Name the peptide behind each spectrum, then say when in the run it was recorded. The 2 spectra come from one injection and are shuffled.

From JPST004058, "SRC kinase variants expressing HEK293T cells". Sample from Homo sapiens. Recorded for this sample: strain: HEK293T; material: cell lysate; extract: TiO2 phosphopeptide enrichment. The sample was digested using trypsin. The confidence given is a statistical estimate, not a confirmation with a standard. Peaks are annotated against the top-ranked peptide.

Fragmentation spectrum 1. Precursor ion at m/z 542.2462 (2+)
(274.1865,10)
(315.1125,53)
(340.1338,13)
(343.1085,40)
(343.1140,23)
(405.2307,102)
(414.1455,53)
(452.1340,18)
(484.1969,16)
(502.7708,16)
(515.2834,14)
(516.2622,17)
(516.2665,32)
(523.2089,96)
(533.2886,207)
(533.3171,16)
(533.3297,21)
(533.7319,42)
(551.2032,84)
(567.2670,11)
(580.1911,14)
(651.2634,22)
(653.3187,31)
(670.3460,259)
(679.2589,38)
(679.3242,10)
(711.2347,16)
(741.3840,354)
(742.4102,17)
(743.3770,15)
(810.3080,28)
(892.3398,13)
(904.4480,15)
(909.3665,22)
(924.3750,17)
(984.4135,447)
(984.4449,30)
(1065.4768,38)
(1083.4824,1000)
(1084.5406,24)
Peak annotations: 274.1865 -> y2 +VR, 405.2307 -> y3 +M, 533.2886 -> y4 +Q, 670.3460 -> y5 +H, 741.3840 -> y6 +A, 984.4135 -> y7 +Y[Phospho], 343.1085 -> b2 +VY[Phospho], 414.1455 -> b3 +A, 551.2032 -> b4 +H, 679.2589 -> b5 +Q, 340.1338 -> b5++, 810.3080 -> b6 +M, 909.3665 -> b7 +V, 516.2622 -> y4-NH3, 653.3187 -> y5-NH3, 484.1969 -> y7-NH3++, 892.3398 -> b7-NH3, 315.1125 -> a2, 523.2089 -> a4, 651.2634 -> a5, 533.7319 -> precursor-NH3++, 1083.4824 -> precursor, 452.1340 -> internal-Y[Phospho]AH, 580.1911 -> internal-Y[Phospho]AHQ
Leading candidate: VY[Phospho]AHQMVR
Estimated confidence: 99%
Also possible: none in contention
Retention time: 14.8 min

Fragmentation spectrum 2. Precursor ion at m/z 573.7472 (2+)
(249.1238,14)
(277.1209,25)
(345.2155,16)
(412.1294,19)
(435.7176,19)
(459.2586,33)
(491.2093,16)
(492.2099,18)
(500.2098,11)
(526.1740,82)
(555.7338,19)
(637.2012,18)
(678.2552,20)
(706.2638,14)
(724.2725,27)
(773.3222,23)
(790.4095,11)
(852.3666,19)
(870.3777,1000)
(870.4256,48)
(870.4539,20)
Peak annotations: 345.2155 -> y3 +PTK, 459.2586 -> y4 +N, 773.3222 -> y6 +Y[Phospho]A, 870.3777 -> y7 +P, 500.2098 -> y8++ +E, 277.1209 -> b2 +FE, 852.3666 -> y7-H2O, 491.2093 -> y8-H2O++, 249.1238 -> a2, 412.1294 -> internal-PY[Phospho]A, 526.1740 -> internal-PY[Phospho]AN, 724.2725 -> internal-PY[Phospho]ANPT
Leading candidate: FEPY[Phospho]ANPTK
Estimated confidence: 99%
Also possible: none in contention
Retention time: 20.6 min